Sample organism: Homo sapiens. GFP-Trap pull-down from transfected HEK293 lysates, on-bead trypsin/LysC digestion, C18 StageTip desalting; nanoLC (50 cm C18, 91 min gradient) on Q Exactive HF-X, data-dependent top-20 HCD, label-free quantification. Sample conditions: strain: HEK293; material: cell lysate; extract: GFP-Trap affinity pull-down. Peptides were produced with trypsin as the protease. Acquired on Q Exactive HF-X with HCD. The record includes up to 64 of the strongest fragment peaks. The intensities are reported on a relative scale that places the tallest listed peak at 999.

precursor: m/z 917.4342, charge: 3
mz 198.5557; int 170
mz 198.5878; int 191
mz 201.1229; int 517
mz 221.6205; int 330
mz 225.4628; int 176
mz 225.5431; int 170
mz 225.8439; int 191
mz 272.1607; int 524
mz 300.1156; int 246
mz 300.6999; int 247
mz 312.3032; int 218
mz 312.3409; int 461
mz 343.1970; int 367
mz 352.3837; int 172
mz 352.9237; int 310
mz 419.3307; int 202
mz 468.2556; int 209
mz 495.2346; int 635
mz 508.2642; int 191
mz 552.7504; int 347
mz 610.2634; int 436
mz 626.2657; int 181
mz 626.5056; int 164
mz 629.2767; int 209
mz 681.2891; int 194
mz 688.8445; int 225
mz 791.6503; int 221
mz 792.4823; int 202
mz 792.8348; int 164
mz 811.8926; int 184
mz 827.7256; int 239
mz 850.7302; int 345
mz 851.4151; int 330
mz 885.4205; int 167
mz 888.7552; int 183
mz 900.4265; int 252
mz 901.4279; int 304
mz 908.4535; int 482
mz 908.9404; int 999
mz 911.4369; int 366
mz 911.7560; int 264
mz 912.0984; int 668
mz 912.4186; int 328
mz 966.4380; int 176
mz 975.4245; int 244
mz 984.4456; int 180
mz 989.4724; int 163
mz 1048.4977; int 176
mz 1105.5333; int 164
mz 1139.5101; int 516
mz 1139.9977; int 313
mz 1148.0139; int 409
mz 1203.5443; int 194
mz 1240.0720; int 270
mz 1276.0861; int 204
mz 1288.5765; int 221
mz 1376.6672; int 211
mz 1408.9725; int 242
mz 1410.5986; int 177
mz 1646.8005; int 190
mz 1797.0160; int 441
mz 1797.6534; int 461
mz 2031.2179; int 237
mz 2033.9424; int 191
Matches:
- SLAALSQIAYQRNDDDEEEAARER (fairly high, 90%)
Modified residues: none
Calculated mass: 2749.2903 Da
Intensity explained: 35%
Bond coverage: 8 of 23
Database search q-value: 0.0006
Source protein: Isoform 3 of Caldesmon (CALD1, Q05682-3)
Position in protein: 12-35
Precursor neutral mass: 2749.281 Da
Peak labels:
* 989.47 = y8
* 495.23 = y8++
* 552.75 = y9++
* 610.26 = y10++
* 1148.01 = y19++
* 1240.07 = y21++
* 850.73 = y22+++
* 201.12 = b2
* 272.16 = b3
* 343.20 = b4
* 1646.80 = b15
* 1288.58 = b23++
* 975.42 = y16-NH3++
* 1139.51 = y19-NH3++
* 911.44 = parent-H2O+++
* 911.76 = parent-NH3+++
* 912.10 = parent-NH3+++ isotope